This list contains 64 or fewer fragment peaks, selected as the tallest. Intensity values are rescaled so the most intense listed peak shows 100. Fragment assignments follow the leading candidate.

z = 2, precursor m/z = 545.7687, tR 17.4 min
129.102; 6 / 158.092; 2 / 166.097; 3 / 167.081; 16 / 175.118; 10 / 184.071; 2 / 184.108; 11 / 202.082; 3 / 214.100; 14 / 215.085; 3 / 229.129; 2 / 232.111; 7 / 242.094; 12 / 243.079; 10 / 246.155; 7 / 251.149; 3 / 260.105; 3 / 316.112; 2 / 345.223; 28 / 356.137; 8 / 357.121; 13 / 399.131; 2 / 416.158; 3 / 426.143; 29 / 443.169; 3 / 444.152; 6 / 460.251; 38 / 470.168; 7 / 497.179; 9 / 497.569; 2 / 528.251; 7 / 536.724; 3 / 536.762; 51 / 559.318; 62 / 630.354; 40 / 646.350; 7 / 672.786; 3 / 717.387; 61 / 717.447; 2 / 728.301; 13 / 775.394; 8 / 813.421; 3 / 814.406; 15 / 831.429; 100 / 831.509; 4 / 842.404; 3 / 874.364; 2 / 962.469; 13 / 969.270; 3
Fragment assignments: 158.092 (y(1)-NH3), 175.118 (y(1)), 184.071 (internal-NS-H2O), 202.082 (internal-NS), 229.129 (y(2)-NH3), 232.111 (a(2)), 242.094 (b(2)-H2O), 243.079 (b(2)-NH3), 246.155 (y(2)), 260.105 (b(2)), 345.223 (y(3)), 356.137 (b(3)-H2O), 357.121 (b(3)-NH3), 443.169 (b(4)-H2O), 444.152 (b(4)-NH3), 460.251 (y(4)), 536.762 (parent-H2O(2+)), 559.318 (y(5)), 630.354 (y(6)), 717.387 (y(7)), 728.301 (b(7)-H2O), 813.421 (y(8)-H2O), 814.406 (y(8)-NH3), 831.429 (y(8)), 962.469 (y(9))
Ranking:
  QMNSAVDVAR: confident
Modified residues: none
Molecular formula: C43H75N15O16S
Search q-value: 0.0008
Source protein: cysteine desulfurase (SS50377_15482, K7RUI6)
Position in protein: 40-49
Order not fixed by the main ion series: none

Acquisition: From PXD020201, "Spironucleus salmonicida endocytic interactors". organism=Spironucleus salmonicida. Sample details: extract: native anti-HA co-immunoprecipitation eluate. enzyme=trypsin. The instrument used was Orbitrap Fusion Lumos.